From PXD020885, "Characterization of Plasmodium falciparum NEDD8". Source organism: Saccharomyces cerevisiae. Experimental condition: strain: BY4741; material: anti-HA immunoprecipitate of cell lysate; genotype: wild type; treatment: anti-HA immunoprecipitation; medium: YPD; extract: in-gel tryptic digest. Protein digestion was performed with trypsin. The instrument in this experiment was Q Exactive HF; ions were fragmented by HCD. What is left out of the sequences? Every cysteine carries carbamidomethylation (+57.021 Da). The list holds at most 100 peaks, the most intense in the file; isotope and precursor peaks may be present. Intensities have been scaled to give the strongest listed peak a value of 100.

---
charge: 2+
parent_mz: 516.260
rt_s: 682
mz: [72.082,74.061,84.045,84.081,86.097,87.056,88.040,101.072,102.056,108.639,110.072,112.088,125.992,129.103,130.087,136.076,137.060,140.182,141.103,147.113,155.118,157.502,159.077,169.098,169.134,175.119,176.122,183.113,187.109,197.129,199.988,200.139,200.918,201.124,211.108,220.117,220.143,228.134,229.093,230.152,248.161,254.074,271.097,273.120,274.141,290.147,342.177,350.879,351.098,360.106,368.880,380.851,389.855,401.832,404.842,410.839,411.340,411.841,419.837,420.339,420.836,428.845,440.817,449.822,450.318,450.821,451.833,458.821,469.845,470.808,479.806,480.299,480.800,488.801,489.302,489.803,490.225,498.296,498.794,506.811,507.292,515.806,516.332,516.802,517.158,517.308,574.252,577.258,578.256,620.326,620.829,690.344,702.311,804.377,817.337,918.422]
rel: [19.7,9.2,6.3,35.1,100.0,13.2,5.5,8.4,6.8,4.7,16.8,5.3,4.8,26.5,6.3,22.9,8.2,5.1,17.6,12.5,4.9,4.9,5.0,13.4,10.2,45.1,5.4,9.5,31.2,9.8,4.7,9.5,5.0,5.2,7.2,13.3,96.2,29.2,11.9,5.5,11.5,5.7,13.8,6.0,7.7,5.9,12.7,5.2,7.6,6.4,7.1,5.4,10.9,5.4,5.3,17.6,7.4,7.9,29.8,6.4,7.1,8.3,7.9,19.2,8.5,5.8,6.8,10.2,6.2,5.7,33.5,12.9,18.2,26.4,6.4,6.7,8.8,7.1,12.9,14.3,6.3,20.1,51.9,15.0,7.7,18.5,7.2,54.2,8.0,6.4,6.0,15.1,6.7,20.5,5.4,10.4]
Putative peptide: INNISAEDR (0.99)
Monoisotopic mass: 1030.5043 Da; Share of listed intensity explained: 28%; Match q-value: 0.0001; Protein match: Transcription regulatory protein SNF2 (SNF2, P22082); Residues: 1418-1426; Organism: Saccharomyces cerevisiae; Stretches of unproven order: A6-E7
Identified fragments: 84.045 [E-H2O immonium], 86.097 [L/I immonium], 87.056 [N immonium], 88.040 [D immonium], 102.056 [E immonium], 112.088 [R-NH3 immonium], 175.119 [y(1)], 176.122 [y(1) iso1], 200.139 [a(2)], 211.108 [b(2)-NH3], 228.134 [b(2)], 273.120 [y(2)-NH3], 290.147 [y(2)], 342.177 [b(3)], 490.225 [y(4)], 577.258 [y(5)], 578.256 [y(5) iso1], 690.344 [y(6)], 804.377 [y(7)], 918.422 [y(8)]